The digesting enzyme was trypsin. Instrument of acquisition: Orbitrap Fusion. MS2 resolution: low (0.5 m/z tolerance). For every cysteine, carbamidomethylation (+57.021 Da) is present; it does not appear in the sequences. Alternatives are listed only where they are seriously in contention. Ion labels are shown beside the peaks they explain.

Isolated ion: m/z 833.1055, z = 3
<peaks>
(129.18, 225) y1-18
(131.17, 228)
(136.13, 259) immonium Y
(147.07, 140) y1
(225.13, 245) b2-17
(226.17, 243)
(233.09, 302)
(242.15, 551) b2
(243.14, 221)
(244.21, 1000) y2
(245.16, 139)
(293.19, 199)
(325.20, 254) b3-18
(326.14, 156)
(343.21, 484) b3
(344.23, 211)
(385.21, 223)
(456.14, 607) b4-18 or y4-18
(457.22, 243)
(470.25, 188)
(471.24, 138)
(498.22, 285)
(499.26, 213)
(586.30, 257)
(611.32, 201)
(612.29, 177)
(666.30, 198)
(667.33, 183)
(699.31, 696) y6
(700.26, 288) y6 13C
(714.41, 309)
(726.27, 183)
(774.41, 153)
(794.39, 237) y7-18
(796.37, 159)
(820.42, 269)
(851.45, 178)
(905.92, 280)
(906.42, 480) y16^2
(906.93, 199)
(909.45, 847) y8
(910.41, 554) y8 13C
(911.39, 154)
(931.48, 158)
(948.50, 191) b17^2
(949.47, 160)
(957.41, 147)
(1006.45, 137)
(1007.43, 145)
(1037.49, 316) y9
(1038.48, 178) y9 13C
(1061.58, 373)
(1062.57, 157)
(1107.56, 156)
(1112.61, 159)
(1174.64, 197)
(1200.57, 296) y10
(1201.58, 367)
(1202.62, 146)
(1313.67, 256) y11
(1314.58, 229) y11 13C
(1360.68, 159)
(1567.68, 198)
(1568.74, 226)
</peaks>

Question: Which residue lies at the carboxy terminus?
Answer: K (lysine).

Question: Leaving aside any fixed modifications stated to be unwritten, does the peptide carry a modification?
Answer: None to report.

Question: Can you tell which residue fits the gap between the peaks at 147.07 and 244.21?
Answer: Taking the difference yields 97.14, in agreement with proline (P), residue mass 97.05.

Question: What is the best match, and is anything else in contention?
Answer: IQTMVNPGTEIIYKPLPQDDPK
How sure: 98%

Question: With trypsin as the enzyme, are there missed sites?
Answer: No missed sites.

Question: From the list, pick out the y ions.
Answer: y1, y2, y6, y8, y9, y10, y11 and y16.